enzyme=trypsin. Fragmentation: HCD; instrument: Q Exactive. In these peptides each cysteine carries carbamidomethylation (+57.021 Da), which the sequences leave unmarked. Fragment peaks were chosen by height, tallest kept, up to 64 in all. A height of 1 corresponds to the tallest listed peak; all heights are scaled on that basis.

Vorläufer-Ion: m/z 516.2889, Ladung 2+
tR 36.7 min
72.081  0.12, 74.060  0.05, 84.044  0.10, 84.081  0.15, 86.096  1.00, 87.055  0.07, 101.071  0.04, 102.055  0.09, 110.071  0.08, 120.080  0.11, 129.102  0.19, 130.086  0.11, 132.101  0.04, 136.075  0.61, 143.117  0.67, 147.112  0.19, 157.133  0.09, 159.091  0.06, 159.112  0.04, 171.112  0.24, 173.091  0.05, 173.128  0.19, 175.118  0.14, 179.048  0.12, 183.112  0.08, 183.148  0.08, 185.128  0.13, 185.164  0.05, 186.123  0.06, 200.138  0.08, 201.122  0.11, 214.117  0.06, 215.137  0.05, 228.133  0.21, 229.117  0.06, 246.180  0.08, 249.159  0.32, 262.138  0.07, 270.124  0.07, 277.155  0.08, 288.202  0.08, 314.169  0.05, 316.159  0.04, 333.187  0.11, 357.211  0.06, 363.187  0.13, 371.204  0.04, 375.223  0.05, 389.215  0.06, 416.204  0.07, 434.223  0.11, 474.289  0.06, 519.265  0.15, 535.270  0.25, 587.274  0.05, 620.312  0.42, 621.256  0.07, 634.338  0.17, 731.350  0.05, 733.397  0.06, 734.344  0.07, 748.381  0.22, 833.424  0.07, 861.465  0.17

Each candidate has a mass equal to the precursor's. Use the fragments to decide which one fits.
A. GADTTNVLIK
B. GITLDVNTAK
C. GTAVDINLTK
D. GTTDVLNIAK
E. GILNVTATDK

GILNVTATDK, labeled E. Matched b and y fragment ions: 1 for A, 3 for B, 1 for C, 1 for D and 9 for E.

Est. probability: 0.99
Explained peaks:
| m/z | ion |
|---|---|
| 72.081 | V immonium |
| 74.060 | T immonium |
| 84.081 | K-NH3 immonium |
| 86.096 | L/I immonium |
| 87.055 | N immonium |
| 129.102 | y1-H2O |
| 130.086 | y1-NH3 |
| 143.117 | a2 |
| 147.112 | y1 |
| 171.112 | b2 |
| 173.091 | int. TA |
| 173.128 | int. VT-CO |
| 183.112 | int. VT-H2O |
| 186.123 | int. NV-CO |
| 200.138 | int. LN-CO |
| 201.122 | int. VT |
| 214.117 | int. NV |
| 228.133 | int. LN |
| 262.138 | y2 |
| 363.187 | y3 |
| 434.223 | y4 |
| 535.270 | y5 |
| 634.338 | y6 |
| 731.350 | y7-NH3 |
| 748.381 | y7 |
| 861.465 | y8 |